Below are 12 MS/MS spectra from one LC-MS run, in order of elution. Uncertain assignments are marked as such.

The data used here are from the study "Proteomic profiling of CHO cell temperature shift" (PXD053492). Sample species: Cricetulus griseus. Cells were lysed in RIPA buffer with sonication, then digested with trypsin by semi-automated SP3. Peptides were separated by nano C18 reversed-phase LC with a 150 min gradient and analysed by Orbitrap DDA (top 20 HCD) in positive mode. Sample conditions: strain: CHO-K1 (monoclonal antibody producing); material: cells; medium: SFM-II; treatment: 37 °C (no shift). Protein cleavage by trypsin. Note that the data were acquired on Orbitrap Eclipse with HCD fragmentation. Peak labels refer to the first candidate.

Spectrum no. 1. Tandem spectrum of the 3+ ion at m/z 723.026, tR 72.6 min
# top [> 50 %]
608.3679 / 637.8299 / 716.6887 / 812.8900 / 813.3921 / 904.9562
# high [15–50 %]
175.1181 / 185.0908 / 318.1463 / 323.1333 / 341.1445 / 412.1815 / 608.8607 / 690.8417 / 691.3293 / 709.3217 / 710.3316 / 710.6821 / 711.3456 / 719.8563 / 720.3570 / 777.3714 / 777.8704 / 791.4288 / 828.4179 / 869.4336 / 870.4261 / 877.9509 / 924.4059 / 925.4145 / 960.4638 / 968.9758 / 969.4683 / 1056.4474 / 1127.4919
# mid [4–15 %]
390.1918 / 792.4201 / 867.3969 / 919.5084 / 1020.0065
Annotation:
y1: 175.1181
b3-17: 341.1445
b4-17: 412.1815
b7-18: 710.3316
y12-17(2+): 711.3456
parent-18(3+): 716.6887
y12(2+): 719.8563
y12(2+)+i: 720.3570
y13(2+): 777.3714
y13(2+)+i: 777.8704
y7: 791.4288
y14(2+): 812.8900
y14(2+)+i: 813.3921
y15(2+): 869.4336
y16(2+): 904.9562
y8: 919.5084
y17-17(2+): 960.4638
y17(2+): 968.9758
Assignment: QTQALADQFEDKSTSVLER via the M+1 peak
Chance of being right: 95%
Next best: none
Theoretical neutral mass: 2165.0600 Da
Matched intensity: 58%
Bond coverage: 9 of 18

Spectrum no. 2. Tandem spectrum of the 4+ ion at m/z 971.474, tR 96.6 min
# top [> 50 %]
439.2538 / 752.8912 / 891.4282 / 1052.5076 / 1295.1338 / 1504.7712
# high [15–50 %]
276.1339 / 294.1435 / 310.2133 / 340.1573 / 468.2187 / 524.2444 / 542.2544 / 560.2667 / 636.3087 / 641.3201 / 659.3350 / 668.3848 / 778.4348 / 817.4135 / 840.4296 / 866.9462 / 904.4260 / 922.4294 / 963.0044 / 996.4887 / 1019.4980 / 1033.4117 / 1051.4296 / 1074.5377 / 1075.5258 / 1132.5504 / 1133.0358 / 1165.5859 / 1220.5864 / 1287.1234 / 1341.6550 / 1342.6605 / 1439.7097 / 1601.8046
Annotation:
int. PNQQ: 468.2187
b7-18: 542.2544
b7: 560.2667
int. PAPNQQ: 636.3087
b8-18: 641.3201
b8: 659.3350
y25(3+): 1019.4980
y27(3+): 1075.5258
y18(2+): 1132.5504
y21(2+): 1295.1338
y11: 1341.6550
y11+i: 1342.6605
y13: 1601.8046
Assignment: SAAATSAVPAPNQQPEVFC[+57.0215]NQIFINNEWHDAISKK
Chance of being right: 60%
Next best: none

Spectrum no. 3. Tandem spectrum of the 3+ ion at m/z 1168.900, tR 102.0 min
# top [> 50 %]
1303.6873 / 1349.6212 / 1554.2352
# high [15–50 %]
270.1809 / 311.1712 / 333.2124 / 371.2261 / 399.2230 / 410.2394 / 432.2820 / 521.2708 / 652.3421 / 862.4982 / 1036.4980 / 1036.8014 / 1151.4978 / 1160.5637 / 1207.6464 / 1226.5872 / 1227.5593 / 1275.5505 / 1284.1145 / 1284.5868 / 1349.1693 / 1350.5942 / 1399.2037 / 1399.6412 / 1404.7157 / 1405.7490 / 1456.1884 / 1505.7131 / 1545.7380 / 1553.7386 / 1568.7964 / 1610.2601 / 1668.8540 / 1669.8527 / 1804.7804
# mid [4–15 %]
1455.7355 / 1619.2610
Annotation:
b3: 270.1809
int. PVN: 311.1712
y3: 333.2124
a4: 371.2261
b4: 399.2230
int. PVNV: 410.2394
y4: 432.2820
y12(2+): 652.3421
y8: 862.4982
b10-18: 1036.4980
b12: 1226.5872
y12: 1303.6873
b26(2+): 1350.5942
y13: 1404.7157
y29(2+): 1553.7386
y29(2+)+i: 1554.2352
y15: 1668.8540
y15+i: 1669.8527
Assignment: GLVEPVNVMDN[+0.9840]GDGTHTVTYTPSQEGPYIVSVK
Chance of being right: 60%
Next best: GLVEPVN[+0.9840]VMDNGDGTHTVTYTPSQEGPYIVSVK 15%; GLVEPVNVMDNGDGTHTVTYTPSQEGPYIVSVK via the M+1 peak 5%

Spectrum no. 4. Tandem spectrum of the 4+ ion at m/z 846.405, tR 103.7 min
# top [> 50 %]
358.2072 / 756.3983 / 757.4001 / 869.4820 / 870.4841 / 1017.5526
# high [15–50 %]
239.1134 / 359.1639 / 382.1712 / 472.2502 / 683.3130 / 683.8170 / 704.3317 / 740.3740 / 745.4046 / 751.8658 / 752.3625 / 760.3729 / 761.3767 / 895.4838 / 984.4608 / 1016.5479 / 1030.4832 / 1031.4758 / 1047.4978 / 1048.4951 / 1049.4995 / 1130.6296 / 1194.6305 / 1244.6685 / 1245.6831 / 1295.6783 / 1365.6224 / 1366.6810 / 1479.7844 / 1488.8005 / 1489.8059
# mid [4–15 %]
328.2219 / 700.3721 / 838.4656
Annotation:
b2: 239.1134
y3: 382.1712
y12(2+): 683.3130
y12(2+)+i: 683.8170
b20-17(2+): 1049.4995
y12: 1365.6224
Assignment: THTDSKPYGPTSIGLDFSLPGMEHVYGIPEH
Chance of being right: 60%
Next best: none

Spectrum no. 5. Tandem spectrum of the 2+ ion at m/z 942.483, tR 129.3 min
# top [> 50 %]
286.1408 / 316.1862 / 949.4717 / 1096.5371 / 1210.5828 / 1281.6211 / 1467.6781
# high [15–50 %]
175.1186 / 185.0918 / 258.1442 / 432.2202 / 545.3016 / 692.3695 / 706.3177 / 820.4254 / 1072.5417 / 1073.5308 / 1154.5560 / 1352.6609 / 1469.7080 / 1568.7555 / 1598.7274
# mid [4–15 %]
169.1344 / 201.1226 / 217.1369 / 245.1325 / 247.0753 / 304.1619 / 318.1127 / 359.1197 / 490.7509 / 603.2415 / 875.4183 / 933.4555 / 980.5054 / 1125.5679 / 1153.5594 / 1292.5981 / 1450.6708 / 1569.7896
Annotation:
y2-18: 201.1226
a2: 217.1369
b2: 245.1325
y3: 316.1862
y15(2+): 820.4254
b8: 875.4183
b10: 1125.5679
y12: 1352.6609
b13: 1469.7080
b14: 1568.7555
Assignment: MLISSEDVLHSWAVPSL
Chance of being right: 70%
Next best: none

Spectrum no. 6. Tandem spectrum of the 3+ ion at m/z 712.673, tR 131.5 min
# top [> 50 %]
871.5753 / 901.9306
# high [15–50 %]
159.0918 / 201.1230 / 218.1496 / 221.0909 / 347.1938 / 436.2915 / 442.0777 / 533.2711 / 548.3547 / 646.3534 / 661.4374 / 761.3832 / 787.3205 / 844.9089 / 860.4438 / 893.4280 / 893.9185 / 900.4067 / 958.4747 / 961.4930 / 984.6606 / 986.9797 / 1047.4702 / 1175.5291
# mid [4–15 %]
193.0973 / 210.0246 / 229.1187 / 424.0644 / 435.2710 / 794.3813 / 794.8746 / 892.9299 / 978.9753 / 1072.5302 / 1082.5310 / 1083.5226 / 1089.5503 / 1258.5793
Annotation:
imm W: 159.0918
a2: 193.0973
y2-17: 201.1230
y2: 218.1496
b2: 221.0909
int. DL: 229.1187
y3: 347.1938
y4: 533.2711
y5: 646.3534
y6: 761.3832
b7: 787.3205
y13(2+): 794.3813
y14(2+): 844.9089
y7: 860.4438
y15-18(2+): 892.9299
y15-17(2+): 893.4280
b8: 900.4067
y15(2+): 901.9306
y16(2+): 958.4747
y8: 961.4930
y17(2+): 986.9797
b9: 1047.4702
y9-17: 1072.5302
y9: 1089.5503
b10: 1175.5291
b11-18: 1258.5793
Assignment: YGINTTDIFQTVDLWEAK + a sodium ion in place of a proton (+21.982 Da) (site open)
Chance of being right: 90%
Next best: none

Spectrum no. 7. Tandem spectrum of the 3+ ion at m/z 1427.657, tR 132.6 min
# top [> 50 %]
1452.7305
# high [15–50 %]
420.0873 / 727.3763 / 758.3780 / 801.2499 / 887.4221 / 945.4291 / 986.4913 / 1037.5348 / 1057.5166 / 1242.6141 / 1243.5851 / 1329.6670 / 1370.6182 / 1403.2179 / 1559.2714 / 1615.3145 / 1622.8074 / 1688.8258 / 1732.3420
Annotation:
y7: 758.3780
y8: 887.4221
y9: 986.4913
y10: 1057.5166
y12: 1242.6141
y14: 1452.7305
y30(2+): 1622.8074
Assignment: EMQENDASMQNVVFDYLHATAFQGTPLGQAVEGPSENVR via the M+1 peak
Chance of being right: 25%
Next best: EMQENDASMQN[+0.9840]VVFDYLHATAFQGTPLGQAVEGPSENVR 15%; EMQENDASMQNVVFDYLHATAFQ[+0.9840]GTPLGQAVEGPSENVR 10%

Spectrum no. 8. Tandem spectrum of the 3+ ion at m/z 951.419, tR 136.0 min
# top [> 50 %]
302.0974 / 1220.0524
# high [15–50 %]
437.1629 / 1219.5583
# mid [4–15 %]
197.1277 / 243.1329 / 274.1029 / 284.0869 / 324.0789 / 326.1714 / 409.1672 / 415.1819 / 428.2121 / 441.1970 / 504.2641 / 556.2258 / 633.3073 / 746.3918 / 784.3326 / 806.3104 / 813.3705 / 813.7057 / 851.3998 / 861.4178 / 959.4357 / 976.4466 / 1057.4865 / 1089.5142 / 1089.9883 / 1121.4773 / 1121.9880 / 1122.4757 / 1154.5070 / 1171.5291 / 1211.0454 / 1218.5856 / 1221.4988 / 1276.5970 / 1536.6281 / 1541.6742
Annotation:
int. PV: 197.1277
y2-18: 243.1329
a3: 274.1029
b3-18: 284.0869
b3: 302.0974
int. PVE: 326.1714
b4: 415.1819
int. PVED: 441.1970
y4: 504.2641
int. PVEDD: 556.2258
y5: 633.3073
y6: 746.3918
y7: 861.4178
y8: 976.4466
y9: 1089.5142
y19(2+): 1121.4773
y19(2+)+i: 1121.9880
y21-17(2+): 1211.0454
y10: 1218.5856
y21(2+): 1219.5583
y13: 1541.6742
Assignment: DGELPVEDDIDLSDVELDDLEKDEL with a sodium ion in place of a proton (+21.982 Da) (unlocalised)
Chance of being right: 40%
Next best: none

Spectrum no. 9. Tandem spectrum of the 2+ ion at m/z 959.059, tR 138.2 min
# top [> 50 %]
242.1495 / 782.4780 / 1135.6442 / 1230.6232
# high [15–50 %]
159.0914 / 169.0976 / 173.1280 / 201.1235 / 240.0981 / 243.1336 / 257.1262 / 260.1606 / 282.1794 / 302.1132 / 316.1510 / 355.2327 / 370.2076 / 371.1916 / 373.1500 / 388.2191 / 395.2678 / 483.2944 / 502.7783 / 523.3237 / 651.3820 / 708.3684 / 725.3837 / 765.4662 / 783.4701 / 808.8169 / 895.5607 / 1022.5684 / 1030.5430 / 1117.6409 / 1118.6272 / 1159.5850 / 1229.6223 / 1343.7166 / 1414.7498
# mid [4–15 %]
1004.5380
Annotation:
int. PA: 169.0976
int. SL-28: 173.1280
int. SL: 201.1235
b2: 242.1495
y2-17: 243.1336
int. QQ: 257.1262
y2: 260.1606
int. LPA: 282.1794
b3: 355.2327
y3-18: 370.2076
y3-17: 371.1916
y3: 388.2191
int. LLPA: 395.2678
b4: 483.2944
int. PALLQ: 523.3237
int. PALLQQ: 651.3820
b6-17: 708.3684
y7: 782.4780
y8: 895.5607
b9: 1022.5684
b10-18: 1117.6409
b10-17: 1118.6272
b10: 1135.6442
Assignment: QIIQQNPSLLPALLQQI
Chance of being right: 99%
Next best: none
Theoretical neutral mass: 1916.1095 Da
Matched intensity: 65%
Bond coverage: 7 of 16

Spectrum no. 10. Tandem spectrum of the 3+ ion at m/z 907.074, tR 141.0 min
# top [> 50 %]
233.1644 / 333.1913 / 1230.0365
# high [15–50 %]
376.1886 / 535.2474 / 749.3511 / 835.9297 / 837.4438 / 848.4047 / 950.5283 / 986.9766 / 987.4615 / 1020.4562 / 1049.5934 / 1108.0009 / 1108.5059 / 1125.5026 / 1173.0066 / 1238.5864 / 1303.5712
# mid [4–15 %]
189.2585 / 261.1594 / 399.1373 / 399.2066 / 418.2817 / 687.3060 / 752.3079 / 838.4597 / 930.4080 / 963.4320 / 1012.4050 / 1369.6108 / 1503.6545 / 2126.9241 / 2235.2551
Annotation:
a2: 233.1644
b2: 261.1594
y2: 333.1913
b3: 376.1886
y4: 535.2474
y6: 749.3511
y7: 848.4047
y8: 963.4320
b8: 1012.4050
y9: 1020.4562
y19(2+): 1108.0009
y19(2+)+i: 1108.5059
b9: 1125.5026
y21(2+): 1230.0365
b10: 1238.5864
y22(2+): 1303.5712
b11: 1369.6108
Assignment: IFDENELELLMC[+57.0215]GLGDVDVSDWK with a sodium ion in place of a proton (+21.982 Da); the site is not settled
Chance of being right: 90%
Next best: none

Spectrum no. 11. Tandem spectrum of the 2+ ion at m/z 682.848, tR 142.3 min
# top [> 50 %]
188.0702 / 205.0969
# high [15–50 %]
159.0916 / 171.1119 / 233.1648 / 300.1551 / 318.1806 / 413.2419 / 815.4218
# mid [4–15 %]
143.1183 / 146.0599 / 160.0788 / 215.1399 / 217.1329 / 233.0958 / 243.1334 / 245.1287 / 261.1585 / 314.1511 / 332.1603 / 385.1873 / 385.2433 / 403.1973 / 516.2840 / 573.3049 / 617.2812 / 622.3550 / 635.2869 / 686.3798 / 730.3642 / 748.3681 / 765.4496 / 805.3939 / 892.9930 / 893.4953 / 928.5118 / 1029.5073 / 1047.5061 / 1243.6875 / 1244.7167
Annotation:
imm W: 159.0916
y1: 205.0969
b2: 233.0958
int. GLE: 300.1551
int. PFS-18: 314.1511
y2: 318.1806
int. PFS: 332.1603
int. PFSA: 403.1973
int. IGLE: 413.2419
int. PFSAI: 516.2840
int. PFSAIG: 573.3049
b6-18: 617.2812
b6: 635.2869
b7-18: 730.3642
b7: 748.3681
b8: 805.3939
b10-18: 1029.5073
b10: 1047.5061
Assignment: MTPFSAIGLELW
Chance of being right: 99%
Next best: none
Theoretical neutral mass: 1363.6846 Da
Matched intensity: 49%
Bond coverage: 6 of 11

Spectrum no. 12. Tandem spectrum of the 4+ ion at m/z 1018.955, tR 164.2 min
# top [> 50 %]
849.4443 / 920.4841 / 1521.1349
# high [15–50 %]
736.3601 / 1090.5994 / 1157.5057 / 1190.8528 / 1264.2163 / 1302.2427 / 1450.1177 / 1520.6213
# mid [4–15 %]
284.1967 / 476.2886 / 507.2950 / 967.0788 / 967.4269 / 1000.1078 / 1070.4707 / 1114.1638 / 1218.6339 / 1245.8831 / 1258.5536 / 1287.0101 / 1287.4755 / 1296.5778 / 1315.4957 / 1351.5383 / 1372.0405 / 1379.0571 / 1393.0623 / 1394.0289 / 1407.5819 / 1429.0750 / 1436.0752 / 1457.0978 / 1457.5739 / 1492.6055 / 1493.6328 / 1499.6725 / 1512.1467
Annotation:
b3: 284.1967
y4: 507.2950
y6: 736.3601
y7: 849.4443
y8: 920.4841
y10: 1090.5994
y12: 1218.6339
b29(2+): 1520.6213
b29(2+)+i: 1521.1349
Assignment: GILGYTEDQVVSC[+57.0215]DFNSDSHSSTFDAGAGIALNDNFVK + a sodium ion in place of a proton (+21.982 Da) (site open)
Chance of being right: 40%
Next best: none